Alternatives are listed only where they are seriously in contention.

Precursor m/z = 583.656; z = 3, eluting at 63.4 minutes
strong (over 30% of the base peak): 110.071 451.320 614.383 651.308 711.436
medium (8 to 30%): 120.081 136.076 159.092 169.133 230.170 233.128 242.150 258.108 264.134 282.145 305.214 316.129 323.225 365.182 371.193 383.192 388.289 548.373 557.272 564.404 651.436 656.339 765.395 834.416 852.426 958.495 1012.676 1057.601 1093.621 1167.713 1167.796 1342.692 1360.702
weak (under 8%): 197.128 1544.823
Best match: IQEWVPPSTPYK(tmtpro)
Conf.: 0.99
Modifications: a TMTpro tag on K12 | Elemental formula: C77[13C]7H126N16[15N]2O22 | Share of listed intensity explained: 57% | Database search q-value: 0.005
Peak identities: 136.076 [imm(Y)], 159.092 [imm(W)], 169.133 [int(VP-CO)], 197.128 [int(VP)], 242.150 [b2+], 258.108 [int(QE)], 264.134 [int(PPS-H2O)], 282.145 [int(PPS)], 305.214 [whole tag], 316.129 [int(EW)], 371.193 [b3+], 383.192 [int(PPST)], 451.320 [y1+], 557.272 [b4+], 614.383 [y2+], 656.339 [b5+], 711.436 [y3+], 1093.621 [y7+]

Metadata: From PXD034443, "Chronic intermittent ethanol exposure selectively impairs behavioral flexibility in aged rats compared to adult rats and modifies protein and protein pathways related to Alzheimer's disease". The biological material was derived from Rattus norvegicus. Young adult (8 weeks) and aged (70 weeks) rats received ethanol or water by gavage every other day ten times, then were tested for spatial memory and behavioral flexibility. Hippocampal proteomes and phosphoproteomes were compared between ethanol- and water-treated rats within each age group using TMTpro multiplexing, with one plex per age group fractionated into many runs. Conditions of this sample: material: hippocampus; time: young adult (8 weeks old at start); tmt mix: ethanol gavage and water gavage rats; fraction: 24. Enzyme used for proteolysis: trypsin. Data were collected on Q Exactive HF.